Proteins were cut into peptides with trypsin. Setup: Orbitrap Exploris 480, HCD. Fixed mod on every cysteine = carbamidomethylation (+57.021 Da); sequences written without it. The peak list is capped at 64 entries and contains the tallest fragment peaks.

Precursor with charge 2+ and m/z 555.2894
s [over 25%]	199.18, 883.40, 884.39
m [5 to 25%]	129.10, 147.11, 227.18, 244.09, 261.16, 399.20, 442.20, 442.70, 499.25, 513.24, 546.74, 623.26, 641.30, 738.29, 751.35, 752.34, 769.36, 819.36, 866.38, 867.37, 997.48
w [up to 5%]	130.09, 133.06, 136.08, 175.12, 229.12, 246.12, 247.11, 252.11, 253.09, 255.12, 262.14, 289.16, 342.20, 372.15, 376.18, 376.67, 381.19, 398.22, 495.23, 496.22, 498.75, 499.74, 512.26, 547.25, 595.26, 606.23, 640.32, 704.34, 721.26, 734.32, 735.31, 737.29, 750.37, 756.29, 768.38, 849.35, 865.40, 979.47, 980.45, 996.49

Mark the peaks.
147.11  y1
261.16  y2
398.22  y3
512.26  y4
640.32  y5
768.38  y6
883.40  y7
442.20  y7^2+
996.49  y8
498.75  y8^2+
227.18  b2
342.20  b3
129.10  y1-H2O
130.09  y1-NH3
381.19  y3-NH3
495.23  y4-NH3
751.35  y6-NH3
376.18  y6-NH3^2+
866.38  y7-NH3
199.18  a2
229.12  int ID
244.09  int DQ
252.11  int NH
372.15  int DQQ

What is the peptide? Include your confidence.
LIDQQNHNK
P(correct): 99%

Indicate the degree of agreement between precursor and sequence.
Error +1.6 ppm vs. calculated m/z 555.2885.

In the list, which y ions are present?
y1, y2, y3, y4, y5, y6, y7 and y8.

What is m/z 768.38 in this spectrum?
It is y6 at m/z 768.38: the last 6 residues (QQNHNK), charge 1+.